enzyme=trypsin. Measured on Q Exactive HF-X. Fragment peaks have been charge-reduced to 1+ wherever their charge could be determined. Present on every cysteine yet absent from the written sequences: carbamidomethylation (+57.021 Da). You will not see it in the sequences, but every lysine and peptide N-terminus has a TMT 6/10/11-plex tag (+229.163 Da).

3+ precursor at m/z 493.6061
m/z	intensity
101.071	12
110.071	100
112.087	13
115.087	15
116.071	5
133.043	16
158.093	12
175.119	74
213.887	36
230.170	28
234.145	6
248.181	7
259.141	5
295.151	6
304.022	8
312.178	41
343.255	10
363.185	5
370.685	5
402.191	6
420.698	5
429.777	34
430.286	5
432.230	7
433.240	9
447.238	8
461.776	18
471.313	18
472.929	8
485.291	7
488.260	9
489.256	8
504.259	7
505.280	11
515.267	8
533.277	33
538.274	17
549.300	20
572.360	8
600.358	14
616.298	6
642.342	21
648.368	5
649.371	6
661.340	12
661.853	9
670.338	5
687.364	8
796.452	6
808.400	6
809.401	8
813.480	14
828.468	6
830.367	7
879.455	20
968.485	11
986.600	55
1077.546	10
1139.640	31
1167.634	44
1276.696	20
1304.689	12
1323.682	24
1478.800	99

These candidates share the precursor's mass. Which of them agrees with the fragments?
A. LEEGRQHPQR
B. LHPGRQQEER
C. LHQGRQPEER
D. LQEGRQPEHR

D, sequence LQEGRQPEHR.

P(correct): 0.99
Marked peaks: 101.07 [Imm-Q]; 110.07 [Imm-H]; 112.09 [Imm-R-NH3]; 158.09 [y1-NH3]; 175.12 [y1]; 230.17 [whole tag]; 295.15 [y2-NH3]; 312.18 [y2]; 343.26 [b1]; 471.31 [b2]; 538.27 [y4]; 572.36 [a3]; 600.36 [b3]; 796.45 [b5-NH3]; 813.48 [b5]; 879.46 [y7]; 1139.64 [a8]; 1167.63 [b8]; 1276.70 [a9]; 1304.69 [b9]; 1478.80 [precursor]